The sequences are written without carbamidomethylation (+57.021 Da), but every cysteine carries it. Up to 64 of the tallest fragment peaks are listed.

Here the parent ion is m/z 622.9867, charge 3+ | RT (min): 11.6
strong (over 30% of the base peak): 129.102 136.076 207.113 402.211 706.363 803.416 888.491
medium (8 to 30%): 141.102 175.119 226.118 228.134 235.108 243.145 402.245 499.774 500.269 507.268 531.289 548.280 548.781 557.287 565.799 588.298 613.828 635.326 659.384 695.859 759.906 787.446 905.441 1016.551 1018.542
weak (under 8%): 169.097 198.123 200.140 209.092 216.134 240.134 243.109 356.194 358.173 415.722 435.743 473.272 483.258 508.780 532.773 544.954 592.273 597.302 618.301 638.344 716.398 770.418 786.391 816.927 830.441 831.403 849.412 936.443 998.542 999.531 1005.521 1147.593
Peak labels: 175.119 y1+ +R, 507.268 y4+ +GQF, 635.326 y5+ +Q, 706.363 y6+ +A, 803.416 y7+ +P, 402.211 y7++, 1018.542 y9+ +SK, 1147.593 y10+ +E, 638.344 y11++ +K, 695.859 y12++ +D, 759.906 y13++ +K, 816.927 y14++ +N, 544.954 y14+++, 235.108 b2+ +AY, 592.273 b5+ +NKD, 849.412 b7+ +KE, 936.443 b8+ +S, 532.773 b9++ +K, 618.301 y5-NH3+, 786.391 y7-NH3+, 831.403 b7-H2O+, 207.113 a2+, 141.102 internal-PA-CO, 169.097 internal-PA, 198.123 internal-SK-H2O, 216.134 internal-SK, 243.145 internal-NK, 358.173 internal-NKD, 473.272 internal-KESK, 136.076 Y immonium
Peptide call: AYNKDKESKPAQGQFR
Estimated confidence: 99%
Mods: none
Elemental formula: C81H127N25O26
Theoretical neutral mass: 1865.9384 Da
Error: -0.1 ppm
Share of listed intensity explained: 55%
Bonds covered: 12 of 15
From protein: Collagen alpha-1(XIV) chain (COL14A1, Q05707)
Protein's organism: Homo sapiens
Precursor neutral mass: 1865.938 Da
Further peaks fit a co-eluting peptide: INQTQKENLR/2 at m/z 622.34, with 228.134 b2+, 356.194 b3+, 402.245 y3+, 531.289 y4+, 659.384 y5+, 787.446 y6+, 888.491 y7+, 1016.551 y8+

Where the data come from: Origin (species): Homo sapiens. Sample details: clinical group: histologically normal; time: fetal; material: ovary; extract: basic reversed-phase peptide fractionation; method: basic reversed-phase fractionation, LTQ Orbitrap Elite; fraction: 11. Note that fragmentation was by HCD.